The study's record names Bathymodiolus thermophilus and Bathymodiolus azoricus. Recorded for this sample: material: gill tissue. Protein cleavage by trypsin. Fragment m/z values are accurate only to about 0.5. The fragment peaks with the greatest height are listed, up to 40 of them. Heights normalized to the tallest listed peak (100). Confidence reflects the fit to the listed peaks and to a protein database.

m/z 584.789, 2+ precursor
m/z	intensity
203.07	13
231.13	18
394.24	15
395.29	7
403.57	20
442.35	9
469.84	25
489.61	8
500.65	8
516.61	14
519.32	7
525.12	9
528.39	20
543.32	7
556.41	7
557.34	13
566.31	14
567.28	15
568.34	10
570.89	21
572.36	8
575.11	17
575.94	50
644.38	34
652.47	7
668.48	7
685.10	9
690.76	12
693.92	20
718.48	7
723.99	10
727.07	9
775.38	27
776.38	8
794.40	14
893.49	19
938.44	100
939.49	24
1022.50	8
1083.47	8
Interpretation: MVYMSDPVVK
Match probability: 99%
Modified residues: none | Molecular formula: C52H85N11O15S2 | Theoretical neutral mass: 1167.5668 Da | Measured neutral mass: 1167.563 Da
Peak annotations: 203.07 -> a2 | 231.13 -> b2 | 394.24 -> b3 | 442.35 -> y4 | 469.84 -> y8²⁺ | 519.32 -> y9²⁺ | 525.12 -> b4 | 557.34 -> y5 | 575.94 -> precursor-H2O²⁺ | 644.38 -> y6 | 775.38 -> y7 | 776.38 -> y7 isotope | 938.44 -> y8 | 939.49 -> y8 isotope | 1022.50 -> b9